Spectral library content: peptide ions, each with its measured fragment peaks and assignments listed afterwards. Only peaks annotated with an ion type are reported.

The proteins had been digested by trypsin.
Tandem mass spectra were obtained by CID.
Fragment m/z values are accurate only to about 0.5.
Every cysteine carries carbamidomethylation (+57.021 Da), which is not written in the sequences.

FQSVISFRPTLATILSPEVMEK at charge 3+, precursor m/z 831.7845
674.66 20 b12++
724.92 21 b13++
732.31 48 y6+
733.25 23 y6+ isotope
781.57 42 b14++
819.45 100 y7+
820.43 34 y7+ isotope
881.59 45 b16++
932.39 63 y8+
933.35 16 y8+ isotope
960.10 16 y17++
1016.67 26 y18++
1045.36 11 y9+ or b9-NH3+
1066.13 11 y19++
1109.91 47 y20++ or b20++
Est. probability: 0.99